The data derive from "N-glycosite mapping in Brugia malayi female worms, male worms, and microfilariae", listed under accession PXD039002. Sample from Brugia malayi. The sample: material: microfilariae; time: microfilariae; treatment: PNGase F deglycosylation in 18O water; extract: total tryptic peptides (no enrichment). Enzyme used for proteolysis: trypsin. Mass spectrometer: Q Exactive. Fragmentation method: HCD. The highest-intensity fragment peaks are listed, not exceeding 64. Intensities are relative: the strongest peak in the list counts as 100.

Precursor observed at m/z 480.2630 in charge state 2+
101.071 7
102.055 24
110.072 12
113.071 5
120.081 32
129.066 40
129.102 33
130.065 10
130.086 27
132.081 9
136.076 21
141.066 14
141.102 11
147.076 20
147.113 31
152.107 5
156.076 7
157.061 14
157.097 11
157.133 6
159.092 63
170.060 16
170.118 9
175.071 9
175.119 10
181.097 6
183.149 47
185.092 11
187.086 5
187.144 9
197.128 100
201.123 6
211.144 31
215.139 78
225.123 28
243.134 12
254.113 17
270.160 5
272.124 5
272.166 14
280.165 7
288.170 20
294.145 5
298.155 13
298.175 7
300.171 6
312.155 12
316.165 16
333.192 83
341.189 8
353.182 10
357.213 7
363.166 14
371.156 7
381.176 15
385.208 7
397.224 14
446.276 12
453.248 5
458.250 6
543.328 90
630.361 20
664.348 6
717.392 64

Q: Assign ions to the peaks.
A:
y1: 147.113
y2: 333.192
y3: 446.276
y4: 543.328
y4²⁺: 272.166
y5: 630.361
y6: 717.392
b2: 243.134
y1-H2O: 129.102
y1-NH3: 130.086
y2-NH3: 316.165
b2-H2O: 225.123
b3-H2O: 312.155
a1: 102.055
a2: 215.139
int. SS-CO: 147.076
int. SS-H2O: 157.061
int. SP-CO: 157.097
int. SS: 175.071
int. PL-CO: 183.149
int. SP: 185.092
int. LS: 201.123
int. PL: 211.144
int. SSP-H2O: 254.113
int. SSP: 272.124
int. SPL-H2O: 280.165
int. SPL: 298.175
int. LW: 300.171
int. LSSP: 385.208
int. PLW: 397.224
W immonium: 159.092

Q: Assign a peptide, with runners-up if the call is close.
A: ELSSPLWK (firm)

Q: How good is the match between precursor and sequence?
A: The calculated value is m/z 480.2635, and the resulting error is -1.0 ppm.

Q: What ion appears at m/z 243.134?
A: What appears at m/z 243.134 is b2, namely the first 2 residues (EL), charge 1+.

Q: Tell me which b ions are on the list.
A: b2.